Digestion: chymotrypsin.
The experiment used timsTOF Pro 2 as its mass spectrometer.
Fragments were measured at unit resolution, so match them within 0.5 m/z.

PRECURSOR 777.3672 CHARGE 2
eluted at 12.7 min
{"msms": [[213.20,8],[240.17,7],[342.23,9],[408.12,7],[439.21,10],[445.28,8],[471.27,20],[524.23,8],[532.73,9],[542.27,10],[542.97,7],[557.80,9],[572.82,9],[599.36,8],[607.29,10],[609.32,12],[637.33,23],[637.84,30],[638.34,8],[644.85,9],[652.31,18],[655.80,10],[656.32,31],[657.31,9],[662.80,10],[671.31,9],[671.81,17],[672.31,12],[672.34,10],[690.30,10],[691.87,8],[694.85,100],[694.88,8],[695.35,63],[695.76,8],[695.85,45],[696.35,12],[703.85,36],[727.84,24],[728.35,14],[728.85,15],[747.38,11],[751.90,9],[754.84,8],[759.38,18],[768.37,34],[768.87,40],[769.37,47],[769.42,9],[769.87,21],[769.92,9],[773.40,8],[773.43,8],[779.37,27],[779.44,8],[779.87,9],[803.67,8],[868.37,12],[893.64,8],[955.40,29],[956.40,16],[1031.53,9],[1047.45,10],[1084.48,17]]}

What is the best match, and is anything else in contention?
VLEEKSSEKNEDF
Assignment confidence: very strong, 99%
Runners-up: none

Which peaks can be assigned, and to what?
y4 (524.23), y5 (652.31), y7 (868.37), y8 (955.40), y9(2+) (542.27), y11(2+) (671.31), y12(2+) (727.84), b2 (213.20), b3 (342.23), b4 (471.27), b5 (599.36), b7 (773.43), b12(2+) (694.85), p-18(2+) (768.37), y8 isotope (956.40)

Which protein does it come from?
A-kinase anchor protein 12 (AKAP12, Q02952), residues 1452 to 1464.